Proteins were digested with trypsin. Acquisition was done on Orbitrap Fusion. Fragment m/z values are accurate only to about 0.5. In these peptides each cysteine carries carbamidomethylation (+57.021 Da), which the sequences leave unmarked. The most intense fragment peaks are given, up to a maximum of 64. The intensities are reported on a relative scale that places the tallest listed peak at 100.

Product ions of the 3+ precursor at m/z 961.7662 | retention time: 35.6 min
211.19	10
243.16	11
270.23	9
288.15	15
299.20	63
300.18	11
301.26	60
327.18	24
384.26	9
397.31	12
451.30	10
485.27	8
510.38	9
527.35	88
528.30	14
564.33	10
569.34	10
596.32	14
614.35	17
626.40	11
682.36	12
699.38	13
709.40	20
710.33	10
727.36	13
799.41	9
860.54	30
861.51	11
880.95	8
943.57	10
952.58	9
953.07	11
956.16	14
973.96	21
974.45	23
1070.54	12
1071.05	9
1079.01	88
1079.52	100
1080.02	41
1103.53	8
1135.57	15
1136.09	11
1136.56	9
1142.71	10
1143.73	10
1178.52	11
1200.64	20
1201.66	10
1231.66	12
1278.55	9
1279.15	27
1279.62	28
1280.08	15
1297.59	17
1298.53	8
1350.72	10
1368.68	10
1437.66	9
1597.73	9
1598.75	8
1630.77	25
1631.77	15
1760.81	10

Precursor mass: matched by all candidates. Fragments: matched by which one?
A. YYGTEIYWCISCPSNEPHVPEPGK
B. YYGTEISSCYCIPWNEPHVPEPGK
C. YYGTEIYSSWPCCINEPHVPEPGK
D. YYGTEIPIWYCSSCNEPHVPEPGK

D

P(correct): 99%
Matched peaks: 301.26 is y3, 527.35 is y5, 626.40 is y6, 860.54 is y8, 1103.53 is y10, 1350.72 is y12, 1437.66 is y13, 1597.73 is y14, 799.41 is y14++, 1760.81 is y15, 880.95 is y15++, 973.96 is y16++, 1079.01 is y18++, 1135.57 is y19++, 1279.15 is y22++, 327.18 is b2, 384.26 is b3, 485.27 is b4, 614.35 is b5, 727.36 is b6, 510.38 is y5-NH3, 596.32 is b5-H2O, 709.40 is b6-H2O, 299.20 is a2, 699.38 is a6, 956.16 is precursor-H2O+++, 528.30 is y5 iso1, 710.33 is b6-H2O iso1, 861.51 is y8 iso1, 1598.75 is y14 iso1